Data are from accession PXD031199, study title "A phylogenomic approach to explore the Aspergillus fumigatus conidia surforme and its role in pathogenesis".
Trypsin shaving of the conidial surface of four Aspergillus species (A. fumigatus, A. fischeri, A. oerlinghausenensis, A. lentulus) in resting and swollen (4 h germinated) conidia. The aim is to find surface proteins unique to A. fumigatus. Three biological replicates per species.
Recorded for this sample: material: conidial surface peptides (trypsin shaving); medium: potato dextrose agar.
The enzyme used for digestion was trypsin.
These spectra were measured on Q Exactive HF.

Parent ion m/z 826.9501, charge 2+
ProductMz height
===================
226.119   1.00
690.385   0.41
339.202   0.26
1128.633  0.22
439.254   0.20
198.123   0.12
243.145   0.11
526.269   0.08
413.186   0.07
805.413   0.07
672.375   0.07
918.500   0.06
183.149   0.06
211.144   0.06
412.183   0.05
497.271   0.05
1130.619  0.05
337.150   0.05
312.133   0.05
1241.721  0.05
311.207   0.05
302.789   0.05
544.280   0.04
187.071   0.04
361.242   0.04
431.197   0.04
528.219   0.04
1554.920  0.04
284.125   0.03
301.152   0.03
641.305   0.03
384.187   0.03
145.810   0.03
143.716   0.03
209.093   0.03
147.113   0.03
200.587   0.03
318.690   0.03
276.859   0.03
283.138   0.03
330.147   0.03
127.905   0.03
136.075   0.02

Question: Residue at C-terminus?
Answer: Lysine, i.e. K.

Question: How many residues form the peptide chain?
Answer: Length: 15 residues.

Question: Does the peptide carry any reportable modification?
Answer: No, none.

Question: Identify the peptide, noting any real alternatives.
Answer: GEPQLPLLDPTMTIK
Posterior probability: 0.99
Other candidates: none close

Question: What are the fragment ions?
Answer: y1 = 147.113; y3 = 361.242; y6 = 690.385; y7 = 805.413; y8 = 918.500; y10 = 1128.633; y11 = 1241.721; b2 = 187.071; b3 = 284.125; b4 = 412.183; y6-18 = 672.375; a4 = 384.187; internal-PTM = 330.147; internal-PQL = 339.202; internal-PTMT = 431.197; internal-PLLD = 439.254; internal-PTMTI = 544.280

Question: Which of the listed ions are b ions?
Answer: b2, b3 and b4.

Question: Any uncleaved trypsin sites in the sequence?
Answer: Zero missed sites.

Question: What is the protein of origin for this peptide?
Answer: Hydrophobin (NFIA_099820, A1DBV6, Neosartorya fischeri), residues 28 to 42.

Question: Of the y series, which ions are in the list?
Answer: y1, y3, y6, y7, y8, y10 and y11.